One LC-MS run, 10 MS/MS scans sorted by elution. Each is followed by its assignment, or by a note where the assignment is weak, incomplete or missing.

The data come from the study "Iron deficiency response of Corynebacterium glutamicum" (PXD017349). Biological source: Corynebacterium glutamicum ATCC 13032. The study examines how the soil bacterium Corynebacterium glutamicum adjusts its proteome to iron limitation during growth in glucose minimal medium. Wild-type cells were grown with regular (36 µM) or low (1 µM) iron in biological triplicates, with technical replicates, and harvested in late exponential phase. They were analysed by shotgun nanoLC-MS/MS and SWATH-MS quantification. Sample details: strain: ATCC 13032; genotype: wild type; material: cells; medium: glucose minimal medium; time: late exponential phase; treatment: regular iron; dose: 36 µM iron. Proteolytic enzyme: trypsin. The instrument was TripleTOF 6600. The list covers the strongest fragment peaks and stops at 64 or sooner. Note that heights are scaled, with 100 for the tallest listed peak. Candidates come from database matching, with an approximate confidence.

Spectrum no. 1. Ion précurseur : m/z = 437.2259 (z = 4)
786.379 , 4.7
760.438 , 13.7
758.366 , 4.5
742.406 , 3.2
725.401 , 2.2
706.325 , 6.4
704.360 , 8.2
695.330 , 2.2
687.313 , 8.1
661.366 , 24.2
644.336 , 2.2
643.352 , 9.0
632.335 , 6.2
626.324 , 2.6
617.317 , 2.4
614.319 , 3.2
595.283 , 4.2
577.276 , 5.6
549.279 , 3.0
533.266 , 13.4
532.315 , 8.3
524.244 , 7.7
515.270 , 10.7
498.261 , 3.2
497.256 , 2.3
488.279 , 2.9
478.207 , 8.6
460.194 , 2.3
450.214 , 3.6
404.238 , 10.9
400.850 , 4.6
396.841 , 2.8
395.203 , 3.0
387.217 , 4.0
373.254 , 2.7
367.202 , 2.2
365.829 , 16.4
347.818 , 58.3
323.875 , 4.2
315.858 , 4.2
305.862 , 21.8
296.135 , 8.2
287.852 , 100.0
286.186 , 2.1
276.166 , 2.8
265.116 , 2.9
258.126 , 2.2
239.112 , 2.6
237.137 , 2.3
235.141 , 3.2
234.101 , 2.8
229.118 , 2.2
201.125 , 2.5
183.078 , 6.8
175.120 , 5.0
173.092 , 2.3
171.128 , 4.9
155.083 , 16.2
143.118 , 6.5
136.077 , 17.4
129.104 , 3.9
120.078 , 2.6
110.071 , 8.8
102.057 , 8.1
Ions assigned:
661.366	y5
136.077	immonium Y
760.438	y6
643.352	y5-H2O
110.071	immonium H
478.207	b5-H2O
532.315	y4
296.135	internal-GTH
102.057	a1
183.078	b2-H2O
706.325	b7-H2O
577.276	b6-H2O
595.283	b6
129.104	y1-H2O
742.406	y6-H2O
395.203	internal-GTHV
617.317	y10-NH3++
173.092	a2
644.336	y5-NH3
286.186	y2-NH3
Candidate sequences:
* EAGTHVEYVVEQTRK | 90%
Intensity explained: 28% | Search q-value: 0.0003 | Protein's organism: Corynebacterium glutamicum

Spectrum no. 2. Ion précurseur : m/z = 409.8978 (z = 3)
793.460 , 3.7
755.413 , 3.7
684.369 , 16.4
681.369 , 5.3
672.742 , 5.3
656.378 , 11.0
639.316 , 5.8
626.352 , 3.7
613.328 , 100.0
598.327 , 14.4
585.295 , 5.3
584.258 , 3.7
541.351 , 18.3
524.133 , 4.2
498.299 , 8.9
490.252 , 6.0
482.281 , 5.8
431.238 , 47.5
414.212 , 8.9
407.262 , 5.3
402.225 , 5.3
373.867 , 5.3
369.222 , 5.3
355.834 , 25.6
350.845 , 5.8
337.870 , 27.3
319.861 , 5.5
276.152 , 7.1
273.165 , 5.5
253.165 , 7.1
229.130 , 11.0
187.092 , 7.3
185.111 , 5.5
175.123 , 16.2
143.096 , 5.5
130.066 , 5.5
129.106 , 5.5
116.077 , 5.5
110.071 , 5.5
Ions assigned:
613.328	b5
431.238	y4
684.369	b6
598.327	y6-NH3
229.130	y2-NH3
414.212	y4-NH3
498.299	b4
253.165	b2-NH3
Candidate sequences:
* LRVEDAINAAR | 90%
Intensity explained: 48% | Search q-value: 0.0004 | Protein's organism: Corynebacterium glutamicum

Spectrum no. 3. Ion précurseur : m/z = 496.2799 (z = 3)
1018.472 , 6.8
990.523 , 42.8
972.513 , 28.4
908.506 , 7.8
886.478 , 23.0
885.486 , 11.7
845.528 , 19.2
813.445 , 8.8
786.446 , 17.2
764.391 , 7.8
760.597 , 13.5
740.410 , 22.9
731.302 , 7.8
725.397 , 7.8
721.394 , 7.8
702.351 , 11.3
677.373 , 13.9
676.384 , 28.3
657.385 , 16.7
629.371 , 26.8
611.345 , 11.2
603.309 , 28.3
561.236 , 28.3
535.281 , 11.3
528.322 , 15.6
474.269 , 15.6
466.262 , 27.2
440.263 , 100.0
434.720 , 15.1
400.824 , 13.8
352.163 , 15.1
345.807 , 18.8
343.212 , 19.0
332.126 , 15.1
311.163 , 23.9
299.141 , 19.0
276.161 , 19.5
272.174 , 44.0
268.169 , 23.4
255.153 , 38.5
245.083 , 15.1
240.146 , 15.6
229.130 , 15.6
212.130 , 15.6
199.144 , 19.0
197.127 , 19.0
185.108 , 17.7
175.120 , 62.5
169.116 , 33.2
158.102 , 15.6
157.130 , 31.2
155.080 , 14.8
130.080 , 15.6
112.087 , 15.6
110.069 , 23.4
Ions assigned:
440.263	y4
175.120	y1
272.174	y2
268.169	internal-PVA
740.410	y8
343.212	y3
112.087	immonium R-NH3
908.506	y10
Candidate sequences:
* ALPTPVAPGGSVPAPR | 90%
Intensity explained: 25% | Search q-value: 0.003 | Protein's organism: Corynebacterium glutamicum

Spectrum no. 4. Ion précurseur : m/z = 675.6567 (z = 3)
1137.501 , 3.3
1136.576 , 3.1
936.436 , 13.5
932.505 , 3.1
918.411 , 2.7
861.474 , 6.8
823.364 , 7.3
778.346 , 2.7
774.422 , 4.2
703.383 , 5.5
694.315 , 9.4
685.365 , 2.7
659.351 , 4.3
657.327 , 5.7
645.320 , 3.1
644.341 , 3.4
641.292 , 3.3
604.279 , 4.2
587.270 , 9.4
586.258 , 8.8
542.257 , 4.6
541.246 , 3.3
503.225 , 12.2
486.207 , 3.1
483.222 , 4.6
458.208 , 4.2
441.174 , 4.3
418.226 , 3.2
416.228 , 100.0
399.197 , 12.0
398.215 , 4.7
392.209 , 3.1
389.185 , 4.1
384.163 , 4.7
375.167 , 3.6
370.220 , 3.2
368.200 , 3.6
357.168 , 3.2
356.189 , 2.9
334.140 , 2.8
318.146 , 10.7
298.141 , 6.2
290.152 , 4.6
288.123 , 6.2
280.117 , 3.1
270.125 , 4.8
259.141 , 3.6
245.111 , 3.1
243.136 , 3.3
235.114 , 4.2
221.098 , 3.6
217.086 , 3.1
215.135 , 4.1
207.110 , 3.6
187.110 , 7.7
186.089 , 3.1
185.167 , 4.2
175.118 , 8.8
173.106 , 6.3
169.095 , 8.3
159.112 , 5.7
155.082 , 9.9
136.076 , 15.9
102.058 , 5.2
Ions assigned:
416.228	y4
136.076	immonium Y
936.436	y8
503.225	internal-PGYGQ
399.197	y4-NH3
318.146	internal-PGY
155.082	internal-PG
694.315	y6
175.118	y1
169.095	b2-H2O
187.110	b2
823.364	y7
298.141	b3-H2O
288.123	internal-SEA
159.112	a2
398.215	y4-H2O
604.279	internal-PGYGQT
389.185	internal-APGY
375.167	internal-PGYG
243.136	internal-IE
186.089	internal-GQ
1136.576	y10
Candidate sequences:
* VSEAPGYGQTVIEYDPGSR | 90%
Intensity explained: 60% | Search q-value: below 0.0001 | Protein's organism: Corynebacterium glutamicum

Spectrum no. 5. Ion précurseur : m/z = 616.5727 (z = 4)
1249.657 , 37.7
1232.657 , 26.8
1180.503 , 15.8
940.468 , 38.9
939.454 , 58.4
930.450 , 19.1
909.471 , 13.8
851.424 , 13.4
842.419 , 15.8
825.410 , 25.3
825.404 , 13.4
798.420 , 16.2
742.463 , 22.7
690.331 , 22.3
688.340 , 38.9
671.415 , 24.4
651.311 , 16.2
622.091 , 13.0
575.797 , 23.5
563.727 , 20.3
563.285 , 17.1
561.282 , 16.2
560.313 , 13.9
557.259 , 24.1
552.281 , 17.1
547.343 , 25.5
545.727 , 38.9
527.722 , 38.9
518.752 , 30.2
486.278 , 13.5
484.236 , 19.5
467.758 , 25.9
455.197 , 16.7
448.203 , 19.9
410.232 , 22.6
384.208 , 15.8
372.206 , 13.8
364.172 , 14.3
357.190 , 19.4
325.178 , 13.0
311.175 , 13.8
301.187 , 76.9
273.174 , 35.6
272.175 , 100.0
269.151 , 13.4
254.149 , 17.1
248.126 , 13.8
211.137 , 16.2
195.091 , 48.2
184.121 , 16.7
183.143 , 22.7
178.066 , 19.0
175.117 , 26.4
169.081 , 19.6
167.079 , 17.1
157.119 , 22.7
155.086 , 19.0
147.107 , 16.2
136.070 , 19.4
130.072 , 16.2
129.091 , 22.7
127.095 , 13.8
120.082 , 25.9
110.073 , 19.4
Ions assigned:
272.175	y2
939.454	b8
688.340	b6
518.752	b9++
175.117	y1
120.082	immonium F
825.410	b7
110.073	immonium H
364.172	y7-H2O++
851.424	b17-NH3++
Candidate sequences:
* RFQQAGHNPIVLAGGATGMIGDPR | 90%
Intensity explained: 23% | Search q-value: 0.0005 | Protein's organism: Corynebacterium glutamicum

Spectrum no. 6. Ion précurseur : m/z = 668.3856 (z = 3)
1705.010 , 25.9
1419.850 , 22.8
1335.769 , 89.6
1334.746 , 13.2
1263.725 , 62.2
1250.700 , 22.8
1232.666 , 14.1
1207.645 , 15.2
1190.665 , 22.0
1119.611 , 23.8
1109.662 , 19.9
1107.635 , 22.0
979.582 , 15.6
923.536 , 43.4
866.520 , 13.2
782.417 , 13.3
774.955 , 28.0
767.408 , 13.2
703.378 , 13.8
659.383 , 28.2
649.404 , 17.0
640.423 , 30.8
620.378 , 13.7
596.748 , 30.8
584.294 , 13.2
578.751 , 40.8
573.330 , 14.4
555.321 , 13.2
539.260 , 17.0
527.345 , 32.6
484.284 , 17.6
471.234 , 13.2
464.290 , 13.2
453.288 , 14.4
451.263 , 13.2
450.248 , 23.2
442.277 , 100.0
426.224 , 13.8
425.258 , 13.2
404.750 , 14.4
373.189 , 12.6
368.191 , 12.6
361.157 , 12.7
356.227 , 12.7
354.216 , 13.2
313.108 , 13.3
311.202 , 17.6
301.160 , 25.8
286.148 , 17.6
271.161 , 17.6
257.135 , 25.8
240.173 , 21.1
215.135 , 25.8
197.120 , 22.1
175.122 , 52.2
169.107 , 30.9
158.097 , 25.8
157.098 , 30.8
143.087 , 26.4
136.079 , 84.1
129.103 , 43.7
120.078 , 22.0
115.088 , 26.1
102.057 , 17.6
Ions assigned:
442.277	y4
175.122	y1
923.536	y9
774.955	y15++
115.088	a2
1705.010	y17
1119.611	b13-H2O
1419.850	y14
1190.665	y12-NH3
102.057	immonium E
354.216	y3-NH3
425.258	y4-NH3
584.294	b7
866.520	y8
Candidate sequences:
* AAGVGVEIVAGRGPVLDAPVR | 90%
Intensity explained: 26% | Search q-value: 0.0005 | Protein's organism: Corynebacterium glutamicum

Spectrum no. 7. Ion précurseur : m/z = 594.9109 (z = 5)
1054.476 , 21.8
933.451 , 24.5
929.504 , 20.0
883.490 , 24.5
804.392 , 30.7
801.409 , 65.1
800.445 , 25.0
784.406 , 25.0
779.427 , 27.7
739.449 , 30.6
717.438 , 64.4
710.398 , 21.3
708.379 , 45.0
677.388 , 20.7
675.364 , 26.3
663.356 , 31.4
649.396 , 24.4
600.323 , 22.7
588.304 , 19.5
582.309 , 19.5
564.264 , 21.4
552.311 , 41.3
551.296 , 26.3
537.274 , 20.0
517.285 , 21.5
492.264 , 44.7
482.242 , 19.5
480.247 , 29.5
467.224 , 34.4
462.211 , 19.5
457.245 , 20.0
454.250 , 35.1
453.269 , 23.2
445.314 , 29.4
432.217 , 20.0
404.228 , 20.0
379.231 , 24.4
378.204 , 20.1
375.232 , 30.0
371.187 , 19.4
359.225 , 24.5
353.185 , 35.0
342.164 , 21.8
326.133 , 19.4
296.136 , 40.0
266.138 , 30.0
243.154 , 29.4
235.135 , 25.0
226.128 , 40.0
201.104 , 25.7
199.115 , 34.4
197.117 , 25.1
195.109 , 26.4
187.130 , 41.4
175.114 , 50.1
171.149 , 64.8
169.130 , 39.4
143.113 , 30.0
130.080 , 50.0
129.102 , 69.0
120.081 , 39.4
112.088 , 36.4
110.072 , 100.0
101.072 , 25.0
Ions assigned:
110.072	immonium H
717.438	y6
120.081	immonium F
112.088	immonium R-NH3
467.224	b4
663.356	b6
101.072	immonium Q
359.225	y6++
Candidate sequences:
* TDLHPVKQEIFNTAESINTDPKGFLR | 60%

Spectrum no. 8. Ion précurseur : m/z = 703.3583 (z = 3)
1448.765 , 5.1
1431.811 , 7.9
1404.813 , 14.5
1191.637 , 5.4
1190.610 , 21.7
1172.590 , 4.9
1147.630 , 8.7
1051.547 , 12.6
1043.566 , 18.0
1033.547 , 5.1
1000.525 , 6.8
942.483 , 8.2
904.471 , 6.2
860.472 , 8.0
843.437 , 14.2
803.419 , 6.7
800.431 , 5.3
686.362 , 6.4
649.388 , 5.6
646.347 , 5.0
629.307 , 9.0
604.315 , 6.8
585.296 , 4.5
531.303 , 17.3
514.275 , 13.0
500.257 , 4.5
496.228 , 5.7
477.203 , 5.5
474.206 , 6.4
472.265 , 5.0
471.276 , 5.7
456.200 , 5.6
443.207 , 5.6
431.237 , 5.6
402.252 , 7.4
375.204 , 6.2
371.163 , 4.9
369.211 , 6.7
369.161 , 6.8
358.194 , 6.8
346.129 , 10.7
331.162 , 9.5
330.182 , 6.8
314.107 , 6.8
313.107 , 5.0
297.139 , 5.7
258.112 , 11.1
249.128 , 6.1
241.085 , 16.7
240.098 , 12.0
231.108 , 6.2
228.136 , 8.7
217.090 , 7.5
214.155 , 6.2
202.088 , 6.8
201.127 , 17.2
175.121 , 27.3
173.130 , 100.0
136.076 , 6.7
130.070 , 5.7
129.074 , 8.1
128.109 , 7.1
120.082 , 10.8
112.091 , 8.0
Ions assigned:
173.130	a2
175.121	y1
1190.610	y10-NH3
1043.566	y9-NH3
531.303	y4
201.127	b2
843.437	y7-NH3
514.275	y4-NH3
240.098	internal-EQ-H2O
258.112	internal-EQ
120.082	immonium F
346.129	internal-SEE
629.307	y5-NH3
228.136	internal-LN
942.483	y8-NH3
860.472	y7
402.252	y3
604.315	y10++
1448.765	y12
Candidate sequences:
* SLNSEEQIFTVTLDEARR | 90%
Intensity explained: 52% | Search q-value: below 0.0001 | Protein's organism: Corynebacterium glutamicum

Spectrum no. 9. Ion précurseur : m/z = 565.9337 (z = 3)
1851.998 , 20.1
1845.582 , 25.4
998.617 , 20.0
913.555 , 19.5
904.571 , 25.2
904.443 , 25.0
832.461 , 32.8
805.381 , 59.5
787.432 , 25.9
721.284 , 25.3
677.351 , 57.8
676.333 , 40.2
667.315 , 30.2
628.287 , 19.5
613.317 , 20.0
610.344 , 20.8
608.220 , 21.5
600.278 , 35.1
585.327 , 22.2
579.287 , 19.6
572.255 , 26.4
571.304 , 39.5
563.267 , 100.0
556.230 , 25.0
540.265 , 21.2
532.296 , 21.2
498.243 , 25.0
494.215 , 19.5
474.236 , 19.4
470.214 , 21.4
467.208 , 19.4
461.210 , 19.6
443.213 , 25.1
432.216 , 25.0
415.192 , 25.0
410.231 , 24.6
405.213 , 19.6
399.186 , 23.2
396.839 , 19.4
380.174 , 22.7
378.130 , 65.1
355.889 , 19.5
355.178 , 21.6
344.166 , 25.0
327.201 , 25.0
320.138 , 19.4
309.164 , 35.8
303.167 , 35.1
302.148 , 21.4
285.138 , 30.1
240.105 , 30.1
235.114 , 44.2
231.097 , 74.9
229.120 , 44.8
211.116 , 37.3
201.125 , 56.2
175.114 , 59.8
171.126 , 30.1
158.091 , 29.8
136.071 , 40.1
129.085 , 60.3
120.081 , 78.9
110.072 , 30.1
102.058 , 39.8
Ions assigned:
563.267	y4
120.081	immonium F
378.130	b3
175.114	y1
805.381	y6
676.333	y5
158.091	y1-NH3
415.192	y3-NH3
432.216	y3
904.443	y7
Candidate sequences:
* FDDLATEVELMEQR | 90%
Intensity explained: 25% | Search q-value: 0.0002 | Protein's organism: Corynebacterium glutamicum

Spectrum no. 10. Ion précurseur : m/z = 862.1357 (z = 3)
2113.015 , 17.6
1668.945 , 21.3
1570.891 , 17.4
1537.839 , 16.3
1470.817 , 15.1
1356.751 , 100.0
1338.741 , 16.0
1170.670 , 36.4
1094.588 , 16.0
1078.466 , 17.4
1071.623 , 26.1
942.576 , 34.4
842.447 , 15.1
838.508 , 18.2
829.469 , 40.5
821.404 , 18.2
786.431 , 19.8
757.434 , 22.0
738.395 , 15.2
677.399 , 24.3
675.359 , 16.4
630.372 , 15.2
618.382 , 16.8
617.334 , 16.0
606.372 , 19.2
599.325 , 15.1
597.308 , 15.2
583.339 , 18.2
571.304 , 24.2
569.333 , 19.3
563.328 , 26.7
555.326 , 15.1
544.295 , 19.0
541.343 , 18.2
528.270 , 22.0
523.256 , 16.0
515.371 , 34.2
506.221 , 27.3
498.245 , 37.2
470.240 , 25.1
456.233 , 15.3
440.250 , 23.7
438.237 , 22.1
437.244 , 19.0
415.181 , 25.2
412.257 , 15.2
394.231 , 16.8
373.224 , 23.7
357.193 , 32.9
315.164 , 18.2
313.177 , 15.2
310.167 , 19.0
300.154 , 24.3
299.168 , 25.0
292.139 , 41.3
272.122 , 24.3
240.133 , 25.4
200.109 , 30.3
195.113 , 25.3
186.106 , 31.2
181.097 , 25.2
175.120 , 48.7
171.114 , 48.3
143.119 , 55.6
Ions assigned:
1356.751	y12
143.119	a2
175.120	y1
171.114	b2
1170.670	y10
942.576	y8
515.371	y4
1071.623	y9
415.181	internal-GEVE
1570.891	y14
1338.741	y12-H2O
555.326	b6
Candidate sequences:
* AVVDGLSFGAPTIGEVELAQDIVKR | 90%
Intensity explained: 29% | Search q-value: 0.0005 | Protein's organism: Corynebacterium glutamicum